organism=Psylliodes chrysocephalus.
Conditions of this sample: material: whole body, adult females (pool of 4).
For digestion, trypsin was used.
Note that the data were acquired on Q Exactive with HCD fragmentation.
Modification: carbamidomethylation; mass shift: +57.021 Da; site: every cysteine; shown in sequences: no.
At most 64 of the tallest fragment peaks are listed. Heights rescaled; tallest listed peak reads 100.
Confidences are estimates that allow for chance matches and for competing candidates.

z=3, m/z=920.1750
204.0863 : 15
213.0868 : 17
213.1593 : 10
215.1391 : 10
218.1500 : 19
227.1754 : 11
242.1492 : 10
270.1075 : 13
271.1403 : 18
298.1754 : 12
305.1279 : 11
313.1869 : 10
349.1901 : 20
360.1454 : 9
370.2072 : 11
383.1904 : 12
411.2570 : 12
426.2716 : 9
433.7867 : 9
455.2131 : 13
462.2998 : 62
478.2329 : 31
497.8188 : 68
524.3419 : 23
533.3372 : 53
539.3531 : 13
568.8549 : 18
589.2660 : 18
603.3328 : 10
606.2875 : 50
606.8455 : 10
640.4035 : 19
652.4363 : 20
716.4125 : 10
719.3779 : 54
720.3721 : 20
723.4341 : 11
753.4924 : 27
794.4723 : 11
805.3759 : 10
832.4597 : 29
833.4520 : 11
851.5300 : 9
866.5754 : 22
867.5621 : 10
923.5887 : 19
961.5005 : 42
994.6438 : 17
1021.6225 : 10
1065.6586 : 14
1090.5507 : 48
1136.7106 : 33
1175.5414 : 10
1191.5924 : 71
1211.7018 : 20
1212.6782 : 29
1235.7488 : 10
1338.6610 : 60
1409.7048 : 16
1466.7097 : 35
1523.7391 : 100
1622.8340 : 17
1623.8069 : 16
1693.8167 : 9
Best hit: TIKPSILIGAAAVGGAFTEEIIQEMAK 99%
Modified residues: none
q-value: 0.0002
Protein match: Malic enzyme (PSYICH_LOCUS2304, A0A9P0CJJ4)
Position in protein: 442-468
Species: Psylliodes chrysocephalus
Precursor neutral mass: 2757.503 Da
Ions assigned: y14 (1523.7391) | y10 (1191.5924) | b10++ (497.8188) | b9++ (462.2998) | y11 (1338.6610) | y6 (719.3779) | b11++ (533.3372) | y5 (606.2875) | y9 (1090.5507) | y8 (961.5005) | y13 (1466.7097) | b12 (1136.7106) | y4 (478.2329) | y7 (832.4597) | b7 (753.4924) | b11-H2O++ (524.3419) | b8 (866.5754) | y3 (349.1901) | b6 (640.4035) | b9 (923.5887) | y2 (218.1500) | y5-NH3 (589.2660) | GAAA internal (271.1403) | b12++ (568.8549) | y15 (1622.8340) | b10 (994.6438) | y12 (1409.7048) | b11 (1065.6586) | PSIL internal (411.2570) | PSI internal (298.1754) | IL internal (227.1754) | KPS internal (313.1869) | b2 (215.1391) | b13 (1235.7488) | IQ internal (242.1492) | IKPS internal (426.2716) | y16 (1693.8167) | b8++ (433.7867)